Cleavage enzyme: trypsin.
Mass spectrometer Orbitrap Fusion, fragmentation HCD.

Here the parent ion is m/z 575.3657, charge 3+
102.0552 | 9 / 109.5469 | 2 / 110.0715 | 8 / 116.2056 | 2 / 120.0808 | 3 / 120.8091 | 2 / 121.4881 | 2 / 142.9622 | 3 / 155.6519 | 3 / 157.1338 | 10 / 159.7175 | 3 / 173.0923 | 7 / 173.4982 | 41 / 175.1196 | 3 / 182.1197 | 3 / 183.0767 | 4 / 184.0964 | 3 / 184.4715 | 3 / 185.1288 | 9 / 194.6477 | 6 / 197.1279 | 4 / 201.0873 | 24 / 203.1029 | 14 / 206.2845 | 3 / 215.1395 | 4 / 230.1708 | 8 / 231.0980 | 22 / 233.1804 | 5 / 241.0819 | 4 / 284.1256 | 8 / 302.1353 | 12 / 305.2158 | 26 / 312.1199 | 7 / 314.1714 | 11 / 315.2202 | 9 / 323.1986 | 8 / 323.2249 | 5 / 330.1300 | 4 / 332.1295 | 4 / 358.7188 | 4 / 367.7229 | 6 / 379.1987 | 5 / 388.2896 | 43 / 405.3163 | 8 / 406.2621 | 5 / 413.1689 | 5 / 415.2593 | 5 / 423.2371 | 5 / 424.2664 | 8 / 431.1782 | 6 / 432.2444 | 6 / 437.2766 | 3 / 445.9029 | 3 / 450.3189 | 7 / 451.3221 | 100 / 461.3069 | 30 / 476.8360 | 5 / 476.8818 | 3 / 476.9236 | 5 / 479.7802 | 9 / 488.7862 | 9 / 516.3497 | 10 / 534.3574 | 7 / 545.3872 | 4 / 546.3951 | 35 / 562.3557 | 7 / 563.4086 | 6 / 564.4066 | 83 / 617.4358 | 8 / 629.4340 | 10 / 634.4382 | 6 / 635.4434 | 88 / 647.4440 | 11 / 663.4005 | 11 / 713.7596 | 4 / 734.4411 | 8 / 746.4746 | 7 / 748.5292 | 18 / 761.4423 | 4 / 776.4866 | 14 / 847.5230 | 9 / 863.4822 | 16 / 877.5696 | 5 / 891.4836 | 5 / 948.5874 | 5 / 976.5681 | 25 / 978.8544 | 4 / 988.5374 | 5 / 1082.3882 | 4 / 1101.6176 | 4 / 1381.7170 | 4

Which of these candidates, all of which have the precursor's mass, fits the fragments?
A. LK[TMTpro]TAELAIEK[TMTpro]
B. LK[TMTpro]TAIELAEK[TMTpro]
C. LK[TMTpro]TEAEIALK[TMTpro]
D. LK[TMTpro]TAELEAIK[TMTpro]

The answer is C, LK[TMTpro]TEAEIALK[TMTpro]. Per candidate, the matched b and y ions number 6 for A, 3 for B, 12 for C and 8 for D.

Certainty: secure
Fragment annotation: 451.3221 is y1, 564.4066 is y2, 635.4434 is y3, 748.5292 is y4, 877.5696 is y5, 546.3951 is b2, 647.4440 is b3, 776.4866 is b4, 847.5230 is b5, 424.2664 is b5(2+), 976.5681 is b6, 488.7862 is b6(2+), 617.4358 is y3-18, 629.4340 is b3-18, 315.2202 is b3-18(2+), 415.2593 is b5-18(2+), 479.7802 is b6-18(2+), 157.1338 is internal IA-28, 173.0923 is internal EA-28, 183.0767 is internal EA-18, 185.1288 is internal IA, 201.0873 is internal EA, 203.1029 is internal TE-28, 231.0980 is internal TE, 284.1256 is internal TEA-18, 302.1353 is internal TEA, 312.1199 is internal EAE-18, 314.1714 is internal AEI, 330.1300 is internal EAE, 431.1782 is internal TEAE, 516.3497 is internal K[TMTpro]T-18, 534.3574 is internal K[TMTpro]T, 663.4005 is internal K[TMTpro]TE, 734.4411 is internal K[TMTpro]TEA, 102.0552 is Imm-E, 305.2158 is tag ion